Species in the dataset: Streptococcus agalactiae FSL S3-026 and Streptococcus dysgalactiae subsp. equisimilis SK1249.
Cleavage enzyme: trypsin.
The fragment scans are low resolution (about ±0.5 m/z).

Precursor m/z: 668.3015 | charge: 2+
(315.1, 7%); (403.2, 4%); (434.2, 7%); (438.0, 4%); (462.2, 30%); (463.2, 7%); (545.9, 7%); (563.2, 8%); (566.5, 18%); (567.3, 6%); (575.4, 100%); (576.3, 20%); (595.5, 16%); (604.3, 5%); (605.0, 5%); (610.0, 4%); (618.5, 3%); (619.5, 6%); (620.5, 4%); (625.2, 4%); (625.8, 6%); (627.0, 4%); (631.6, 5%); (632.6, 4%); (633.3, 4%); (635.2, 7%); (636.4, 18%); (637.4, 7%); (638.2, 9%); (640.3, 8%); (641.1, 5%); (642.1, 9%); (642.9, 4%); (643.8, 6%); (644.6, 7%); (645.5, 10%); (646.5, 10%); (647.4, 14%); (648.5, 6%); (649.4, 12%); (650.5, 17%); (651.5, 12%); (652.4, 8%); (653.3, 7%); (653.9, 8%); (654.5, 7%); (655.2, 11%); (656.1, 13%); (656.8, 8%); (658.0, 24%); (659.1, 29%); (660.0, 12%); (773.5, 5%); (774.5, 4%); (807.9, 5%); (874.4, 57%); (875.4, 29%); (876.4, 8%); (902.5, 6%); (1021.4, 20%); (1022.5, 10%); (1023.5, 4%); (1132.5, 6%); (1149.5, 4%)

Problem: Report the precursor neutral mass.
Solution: Result 1334.588 Da; calc: (m/z − 1.00728) × 2.

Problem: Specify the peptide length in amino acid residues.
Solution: 12 residues.

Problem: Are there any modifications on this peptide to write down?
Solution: Yes, as follows: oxidation on M4.

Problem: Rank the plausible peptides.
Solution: SVQM(ox)PTLEDDGK
Confidence: probable, 90%

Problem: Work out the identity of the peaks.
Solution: b3 315.1, b4 462.2, b4+i 463.2, y5 563.2, y10-18(2+) 566.5, y10(2+) 575.4, b7 773.5, y8 874.4, y8+i 875.4, b8 902.5, y9 1021.4, y9+i 1022.5, y10 1149.5